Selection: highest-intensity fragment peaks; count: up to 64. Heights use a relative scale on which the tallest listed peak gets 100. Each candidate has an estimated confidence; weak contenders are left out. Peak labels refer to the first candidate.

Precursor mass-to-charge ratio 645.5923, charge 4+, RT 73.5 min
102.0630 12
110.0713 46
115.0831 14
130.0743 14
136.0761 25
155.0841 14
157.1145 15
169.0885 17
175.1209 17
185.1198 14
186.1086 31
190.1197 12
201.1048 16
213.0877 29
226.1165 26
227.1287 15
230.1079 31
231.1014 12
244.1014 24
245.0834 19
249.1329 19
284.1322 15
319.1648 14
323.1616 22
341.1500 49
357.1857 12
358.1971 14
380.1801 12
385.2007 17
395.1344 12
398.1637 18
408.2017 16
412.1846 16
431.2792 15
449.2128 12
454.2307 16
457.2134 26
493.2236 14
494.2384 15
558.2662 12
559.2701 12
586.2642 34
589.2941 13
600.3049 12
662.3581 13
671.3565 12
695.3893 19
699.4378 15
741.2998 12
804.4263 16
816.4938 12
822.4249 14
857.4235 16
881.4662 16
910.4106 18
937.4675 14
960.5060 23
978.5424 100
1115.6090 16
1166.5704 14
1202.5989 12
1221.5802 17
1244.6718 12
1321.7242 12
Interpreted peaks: imm. H 110.0713 | imm. Y 136.0761 | y1 175.1209 | y4 431.2792 | y6 695.3893 | y9 978.5424 | y10 1115.6090 | y11 1244.6718
ID: ANDEIPDQLLILEHPSVYTAGKR
Assignment confidence: 60%
Could also be: nothing close
Precursor neutral mass: 2578.340 Da

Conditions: The origin of the sample is Corynebacterium glutamicum ATCC 13032. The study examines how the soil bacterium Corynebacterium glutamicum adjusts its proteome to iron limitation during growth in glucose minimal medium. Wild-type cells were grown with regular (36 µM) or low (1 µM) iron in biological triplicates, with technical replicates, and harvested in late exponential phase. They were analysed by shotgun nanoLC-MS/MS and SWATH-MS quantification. The sample: strain: ATCC 13032; genotype: wild type; material: cells; medium: glucose minimal medium; time: late exponential phase; treatment: regular iron; dose: 36 µM iron. Digestion of the proteins employed trypsin. MS used: TripleTOF 6600.